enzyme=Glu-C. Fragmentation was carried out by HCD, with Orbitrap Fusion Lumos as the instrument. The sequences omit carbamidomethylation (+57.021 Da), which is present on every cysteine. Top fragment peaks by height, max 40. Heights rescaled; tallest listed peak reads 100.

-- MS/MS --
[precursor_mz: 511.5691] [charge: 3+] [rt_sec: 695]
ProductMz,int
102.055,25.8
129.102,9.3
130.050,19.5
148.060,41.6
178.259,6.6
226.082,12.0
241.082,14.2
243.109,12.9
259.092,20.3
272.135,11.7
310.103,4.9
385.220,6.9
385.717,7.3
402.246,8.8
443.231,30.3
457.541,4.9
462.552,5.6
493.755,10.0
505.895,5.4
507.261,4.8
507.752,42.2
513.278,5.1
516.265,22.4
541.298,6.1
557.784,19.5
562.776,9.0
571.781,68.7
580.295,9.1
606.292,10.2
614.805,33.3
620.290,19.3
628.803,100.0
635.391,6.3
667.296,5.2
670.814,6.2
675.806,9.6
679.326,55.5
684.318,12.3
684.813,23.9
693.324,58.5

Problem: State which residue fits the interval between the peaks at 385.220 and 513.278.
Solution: The spacing comes out at 128.058. That corresponds to glutamine (Q), residue mass 128.059.

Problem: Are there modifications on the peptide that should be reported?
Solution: No.

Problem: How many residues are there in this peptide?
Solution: It contains 12 residues.

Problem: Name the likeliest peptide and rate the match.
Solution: RDLQTRDEQNEE
Reliability: high
Other possibilities: none

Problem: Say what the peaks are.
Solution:
imm E: 102.055
y1-H2O: 130.050
y1: 148.060
int(QN): 243.109
y2-H2O: 259.092
b2: 272.135
b3: 385.220
b6(2+): 385.717
b7(2+): 443.231
parent-NH3(3+): 505.895
b8(2+): 507.752
b4: 513.278
b9-H2O(2+): 562.776
b9(2+): 571.781
b10-NH3(2+): 620.290
b10(2+): 628.803
b11-H2O(2+): 684.318
b11-NH3(2+): 684.813
b11(2+): 693.324